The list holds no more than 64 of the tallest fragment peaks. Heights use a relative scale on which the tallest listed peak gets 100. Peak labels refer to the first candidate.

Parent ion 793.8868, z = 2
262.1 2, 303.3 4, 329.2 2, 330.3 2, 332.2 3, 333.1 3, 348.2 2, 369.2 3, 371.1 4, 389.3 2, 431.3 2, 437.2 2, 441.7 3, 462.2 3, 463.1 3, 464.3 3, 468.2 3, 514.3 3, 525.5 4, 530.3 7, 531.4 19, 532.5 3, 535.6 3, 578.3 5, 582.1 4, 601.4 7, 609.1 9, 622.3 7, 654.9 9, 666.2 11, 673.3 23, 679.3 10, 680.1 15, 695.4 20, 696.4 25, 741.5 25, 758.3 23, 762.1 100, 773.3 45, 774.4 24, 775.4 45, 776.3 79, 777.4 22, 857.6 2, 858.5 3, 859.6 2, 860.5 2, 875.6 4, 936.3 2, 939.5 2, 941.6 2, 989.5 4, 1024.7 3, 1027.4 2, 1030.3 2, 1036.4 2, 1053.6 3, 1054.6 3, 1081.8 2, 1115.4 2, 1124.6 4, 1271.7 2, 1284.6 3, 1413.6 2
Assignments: 303.3 -> y2; 1053.6 -> y8; 1124.6 -> y9; 463.1 -> b4; 776.3 -> b7; 875.6 -> b8; 1284.6 -> b11; 695.4 -> y5-NH3; 1036.4 -> y8-NH3; 758.3 -> b7-H2O; 857.6 -> b8-H2O; 858.5 -> b8-NH3; 777.4 -> b7 13C
Call: LTTFANQVM(+15.99)M(+15.99)DRK (prob. 99%)
Molecular formula: C66H111N19O22S2
Intensity explained: 27%
From protein: Actin-related protein 7 (ARP7, Q12406)
Neutral mass: 1585.759 Da
Order taken from the database: L1-F4, N6-Q7, M9-D11, R12-K13

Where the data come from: Taxonomy: Saccharomyces cerevisiae. Sample details: material: Snf2-GFP affinity purification; extract: GFP nanobody pull-down, in-gel trypsin digest. Protease: trypsin. Spectrometer: Orbitrap Fusion. Low-resolution MS/MS; allow 0.5 m/z on fragment masses.